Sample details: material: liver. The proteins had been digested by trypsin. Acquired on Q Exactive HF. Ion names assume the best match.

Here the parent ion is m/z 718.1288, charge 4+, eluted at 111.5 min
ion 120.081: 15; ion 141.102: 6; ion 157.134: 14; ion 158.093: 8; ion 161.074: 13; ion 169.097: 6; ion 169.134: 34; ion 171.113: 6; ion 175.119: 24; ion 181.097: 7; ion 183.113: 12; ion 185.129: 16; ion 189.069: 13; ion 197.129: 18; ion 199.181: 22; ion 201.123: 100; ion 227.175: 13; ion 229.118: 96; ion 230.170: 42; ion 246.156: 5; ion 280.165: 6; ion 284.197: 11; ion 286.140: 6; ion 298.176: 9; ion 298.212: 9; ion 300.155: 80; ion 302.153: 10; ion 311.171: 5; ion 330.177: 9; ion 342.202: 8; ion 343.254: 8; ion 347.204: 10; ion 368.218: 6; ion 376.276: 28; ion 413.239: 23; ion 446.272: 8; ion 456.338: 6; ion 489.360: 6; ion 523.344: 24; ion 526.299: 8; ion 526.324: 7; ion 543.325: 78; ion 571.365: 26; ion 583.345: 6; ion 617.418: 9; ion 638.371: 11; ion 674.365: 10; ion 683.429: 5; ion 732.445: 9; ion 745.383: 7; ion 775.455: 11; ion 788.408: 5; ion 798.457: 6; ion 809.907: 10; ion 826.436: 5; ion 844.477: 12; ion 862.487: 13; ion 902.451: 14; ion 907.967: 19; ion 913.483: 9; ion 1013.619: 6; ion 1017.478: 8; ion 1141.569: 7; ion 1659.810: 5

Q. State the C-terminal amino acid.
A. The residue is arginine (R).

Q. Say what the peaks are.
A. y1 at 175.119; y2 at 246.156; y3 at 347.204; y4 at 446.272; y5 at 543.325; y6 at 674.365; y7 at 788.408; y8 at 902.451; y9 at 1017.478; y11^2+ at 745.383; y12^2+ at 809.907; y14^2+ at 907.967; b2 at 229.118; b3 at 300.155; b4 at 413.239; b5 at 526.324; y1-NH3 at 158.093; y3-NH3 at 330.177; y5-NH3 at 526.299; a2 at 201.123; int. LA-CO at 157.134; int. GM-CO at 161.074; int. PV-CO at 169.134; int. LG at 171.113; int. LA at 185.129; int. GM at 189.069; int. PV at 197.129; int. IL-CO at 199.181; int. IL at 227.175; int. PVT-H2O at 280.165; int. LLG at 284.197; int. PVT at 298.176; int. LAI at 298.212; int. LGM at 302.153; int. PVEK[+229.1629] at 683.429; int. PVEK[+229.1629]D at 798.457; int. PVEK[+229.1629]DD at 913.483; intact tag at 230.170

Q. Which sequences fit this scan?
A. DLAILLGMLDPVEK[+229.1629]DDNNMPVTAR
Estimated probability: 99%

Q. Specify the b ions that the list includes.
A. b2, b3, b4 and b5.

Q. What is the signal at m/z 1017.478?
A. m/z 1017.478: y9, the last 9 residues (DNNMPVTAR), charge 1+.

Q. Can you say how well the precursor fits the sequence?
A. The calculated value is m/z 718.1305, and the resulting error is -2.3 ppm.